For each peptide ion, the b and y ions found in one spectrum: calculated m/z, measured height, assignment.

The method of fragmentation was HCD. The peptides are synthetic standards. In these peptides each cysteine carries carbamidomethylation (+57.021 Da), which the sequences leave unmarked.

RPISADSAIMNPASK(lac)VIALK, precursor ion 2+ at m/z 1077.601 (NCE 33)
"147.113","25" <y1>
"254.161","5" <b2>
"260.197","25" <y2>
"331.234","31" <y3>
"444.318","25" <y4>
"521.771","11" <b10++>
"525.314","4" <b5>
"543.386","7" <y5>
"578.793","25" <b11++>
"627.319","14" <b12++>
"640.341","43" <b6>
"662.838","15" <b13++>
"743.503","7" <y6>
"798.410","19" <b8>
"806.412","6" <b15++>
"830.535","7" <y7>
"855.946","12" <b16++>
"911.495","32" <b9>
"912.488","18" <b17++>
"998.624","12" <y9>
"1042.535","38" <b10>
"1156.578","100" <b11>
"1324.668","30" <b13>
"1411.700","49" <b14>
"1514.861","6" <y14>
"1611.816","15" <b15>
"1710.884","18" <b16>
"1823.968","10" <b17>
"1895.005","10" <b18>

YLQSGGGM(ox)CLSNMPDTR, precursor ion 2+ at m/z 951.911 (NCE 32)
"175.119","39" <y1>
"276.167","100" <y2>
"277.155","51" <b2>
"391.194","2" <y3>
"405.213","19" <b3>
"467.227","4" <y8++>
"488.246","83" <y4>
"492.245","2" <b4>
"619.287","25" <y5>
"620.760","2" <y10++>
"677.781","6" <y12++>
"733.330","17" <y6>
"820.362","48" <y7>
"933.446","15" <y8>
"1240.512","1" <y10>
"1297.533","11" <y11>
"1354.555","3" <y12>
"1411.576","5" <y13>

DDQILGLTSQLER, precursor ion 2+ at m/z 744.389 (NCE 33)
"175.119","21" <y1>
"231.061","20" <b2>
"304.162","5" <y2>
"359.120","75" <b3>
"417.246","3" <y3>
"472.204","20" <b4>
"545.304","2" <y4>
"585.288","1" <b5>
"632.336","13" <y5>
"642.309","2" <b6>
"733.384","30" <y6>
"846.468","15" <y7>
"903.489","100" <y8>
"1016.573","78" <y9>
"1129.658","16" <y10>

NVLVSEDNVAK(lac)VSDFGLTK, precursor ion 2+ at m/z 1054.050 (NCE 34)
"147.113","7" <y1>
"214.119","100" <b2>
"248.160","17" <y2>
"327.203","98" <b3>
"361.245","5" <y3>
"418.266","21" <y4>
"426.271","12" <b4>
"513.303","3" <b5>
"565.334","33" <y5>
"680.361","14" <y6>
"757.373","6" <b7>
"767.393","52" <y7>
"866.462","33" <y8>
"871.416","2" <b8>
"970.484","4" <b9>
"1066.578","23" <y9>
"1137.615","46" <y10>
"1236.683","9" <y11>
"1350.726","11" <y12>
"1465.753","12" <y13>
"1594.796","7" <y14>
"1681.828","24" <y15>
"1780.896","7" <y16>
"1893.980","3" <y17>

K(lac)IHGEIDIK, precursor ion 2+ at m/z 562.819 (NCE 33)
"147.113","96" <y1>
"260.197","100" <y2>
"314.207","18" <b2>
"375.224","29" <y3>
"406.219","10" <y7++>
"508.288","19" <b4>
"637.330","7" <b5>
"811.431","69" <y7>
"865.441","39" <b7>

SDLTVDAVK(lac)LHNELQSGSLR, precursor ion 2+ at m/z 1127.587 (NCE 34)
"175.119","30" <y1>
"203.066","11" <b2>
"316.150","46" <b3>
"417.198","39" <b4>
"432.257","11" <y4>
"519.289","25" <y5>
"631.293","6" <b6>
"647.347","14" <y6>
"702.330","20" <b7>
"727.392","12" <y12++>
"760.431","21" <y7>
"801.399","14" <b8>
"812.444","8" <y14++>
"889.474","10" <y8>
"1003.517","45" <y9>
"1140.576","100" <y10>
"1253.660","67" <y11>
"1453.776","46" <y12>
"1552.844","9" <y13>
"1623.881","9" <y14>
"1738.908","13" <y15>

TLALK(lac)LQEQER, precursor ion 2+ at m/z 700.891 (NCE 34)
"175.119","71" <y1>
"215.139","100" <b2>
"286.176","33" <b3>
"304.162","7" <y2>
"399.260","2" <b4>
"432.220","9" <y3>
"501.764","5" <y7++>
"558.306","2" <y8++>
"561.263","14" <y4>
"689.321","33" <y5>
"802.405","64" <y6>
"1002.521","53" <y7>
"1115.605","30" <y8>
"1186.643","43" <y9>

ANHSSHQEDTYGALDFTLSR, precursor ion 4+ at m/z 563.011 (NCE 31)
"175.119","17" <y1>
"186.087","3" <b2>
"188.121","3" <y3++>
"238.645","2" <y4++>
"262.151","24" <y2>
"312.179","7" <y5++>
"323.146","8" <b3>
"369.820","2" <b10+++>
"375.235","50" <y3>
"381.668","1" <b7++>
"424.174","2" <b11+++>
"426.235","2" <y7++>
"443.181","2" <b12+++>
"446.189","11" <b8++>
"476.283","77" <y4>
"503.702","14" <b9++>
"542.897","1" <b15+++>
"554.226","38" <b10++>
"571.796","1" <y10++>
"622.320","1" <y11++>
"623.351","66" <y5>
"625.603","1" <b17+++>
"634.269","8" <b6>
"635.758","9" <b11++>
"663.298","2" <b18+++>
"664.269","100" <b12++>
"699.787","53" <b13++>
"738.378","76" <y6>
"756.329","2" <b14++>
"762.328","6" <b7>
"808.384","1" <y14++>
"813.843","11" <b15++>
"851.462","12" <y7>
"891.370","7" <b8>
"922.499","1" <y8>
"979.521","2" <y9>
"1006.397","9" <b9>
"1107.445","6" <b10>
"1142.584","1" <y10>
"1270.508","1" <b11>
"1626.678","1" <b15>

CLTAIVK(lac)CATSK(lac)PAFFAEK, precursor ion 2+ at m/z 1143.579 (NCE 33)
"147.113","6" <y1>
"276.155","6" <y2>
"347.193","14" <y3>
"494.261","21" <y4>
"641.329","19" <y5>
"809.419","100" <y7>
"1009.535","15" <y8>
"1096.567","11" <y9>
"1197.615","12" <y10>
"1268.652","13" <y11>

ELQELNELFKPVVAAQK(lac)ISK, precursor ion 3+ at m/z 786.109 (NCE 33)
"147.113","8" <y1>
"234.145","18" <y2>
"243.134","12" <b2>
"347.229","9" <y3>
"371.193","13" <b3>
"500.235","4" <b4>
"547.345","11" <y4>
"556.837","6" <y10++>
"613.319","5" <b5>
"620.885","11" <y11++>
"675.404","8" <y5>
"694.419","3" <y12++>
"727.362","3" <b6>
"746.441","20" <y6>
"750.961","3" <y13++>
"815.482","5" <y14++>
"817.478","35" <y7>
"856.405","5" <b7>
"872.504","15" <y15++>
"916.546","26" <y8>
"929.046","16" <y16++>
"993.567","19" <y17++>
"1015.615","10" <y9>
"1057.596","7" <y18++>
"1112.667","100" <y10>
"1240.762","12" <y11>
"1387.831","10" <y12>
"1500.915","3" <y13>

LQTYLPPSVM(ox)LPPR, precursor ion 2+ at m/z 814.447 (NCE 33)
"175.119","10" <y1>
"242.150","20" <b2>
"343.198","12" <b3>
"369.224","6" <y3>
"456.752","4" <y8++>
"482.309","3" <y4>
"505.279","22" <y9++>
"506.261","6" <b4>
"619.345","2" <b5>
"912.497","9" <y8>
"1009.550","100" <y9>
"1122.634","10" <y10>
"1285.697","6" <y11>
"1386.745","11" <y12>

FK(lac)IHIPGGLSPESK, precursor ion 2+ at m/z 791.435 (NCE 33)
"147.113","8" <y1>
"234.145","17" <y2>
"348.192","32" <b2>
"363.187","3" <y3>
"460.240","32" <y4>
"461.276","17" <b3>
"547.272","10" <y5>
"561.301","1" <y11++>
"598.335","45" <b4>
"617.843","2" <y12++>
"711.419","30" <b5>
"717.378","2" <y7>
"717.901","2" <y13++>
"774.399","6" <y8>
"871.452","100" <y9>
"984.536","14" <y10>
"1035.599","3" <b9>
"1121.595","13" <y11>
"1122.631","9" <b10>
"1234.679","7" <y12>
"1348.726","3" <b12>

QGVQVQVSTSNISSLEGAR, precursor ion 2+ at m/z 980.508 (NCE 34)
"175.119","15" <y1>
"186.087","11" <b2>
"246.156","2" <y2>
"285.156","51" <b3>
"303.178","24" <y3>
"413.214","22" <b4>
"432.220","7" <y4>
"512.283","10" <b5>
"545.304","4" <y5>
"632.336","9" <y6>
"640.341","5" <b6>
"719.368","24" <y7>
"739.410","2" <b7>
"832.452","8" <y8>
"946.495","10" <y9>
"1033.527","22" <y10>
"1134.575","24" <y11>
"1221.607","100" <y12>
"1320.675","57" <y13>
"1448.734","59" <y14>
"1547.802","28" <y15>
"1657.839","2" <b16>
"1675.861","9" <y16>
"1774.929","1" <y17>

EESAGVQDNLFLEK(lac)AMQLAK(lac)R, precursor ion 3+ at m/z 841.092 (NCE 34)
"175.119","95" <y1>
"259.092","18" <b2>
"375.235","29" <y2>
"446.272","68" <y3>
"559.356","60" <y4>
"687.415","51" <y5>
"818.455","70" <y6>
"889.492","100" <y7>
"1043.464","29" <b10>
"1089.609","43" <y8>
"1218.651","36" <y9>
"1331.735","28" <y10>
"1478.804","11" <y11>